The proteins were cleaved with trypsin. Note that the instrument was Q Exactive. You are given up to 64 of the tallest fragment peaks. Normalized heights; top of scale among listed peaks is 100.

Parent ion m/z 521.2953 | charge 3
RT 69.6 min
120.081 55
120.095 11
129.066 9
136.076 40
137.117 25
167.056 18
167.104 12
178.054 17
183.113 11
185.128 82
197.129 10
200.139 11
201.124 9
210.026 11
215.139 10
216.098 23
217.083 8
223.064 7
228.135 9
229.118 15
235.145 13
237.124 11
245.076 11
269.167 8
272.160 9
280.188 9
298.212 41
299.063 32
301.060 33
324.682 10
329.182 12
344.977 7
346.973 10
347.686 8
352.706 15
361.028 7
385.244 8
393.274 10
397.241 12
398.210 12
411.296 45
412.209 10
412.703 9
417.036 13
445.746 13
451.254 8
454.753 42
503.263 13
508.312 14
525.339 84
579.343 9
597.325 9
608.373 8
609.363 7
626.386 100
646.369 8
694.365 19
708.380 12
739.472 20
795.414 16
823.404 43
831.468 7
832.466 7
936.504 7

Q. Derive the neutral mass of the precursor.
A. 1560.864 Da, which is the difference m/z − 1.00728 multiplied by 3.

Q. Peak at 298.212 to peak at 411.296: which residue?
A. Here the gap is 113.084, a match for leucine or isoleucine (L/I) with its residue mass of 113.084.

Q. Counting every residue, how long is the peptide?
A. The peptide is 12 residues long.

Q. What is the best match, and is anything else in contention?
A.
1) DK(+8)R(+10)FEELTNLIR(+10) - confident, 99%

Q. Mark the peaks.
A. 120.08 (Imm-F), 185.13 (y_1), 197.13 (int(LT-18)), 200.14 (int(NL-28)), 215.14 (int(LT)), 216.10 (int(TN)), 228.14 (int(NL)), 298.21 (y_2), 329.18 (int(LTN)), 347.69 (b_5^2), 411.30 (y_3), 412.21 (b_6^2), 508.31 (y_4-17), 525.34 (y_4), 608.37 (y_5-18), 609.36 (y_5-17), 626.39 (y_5), 694.37 (b_5), 739.47 (y_6), 795.41 (a_6), 823.40 (b_6)

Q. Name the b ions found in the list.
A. b5 and b6.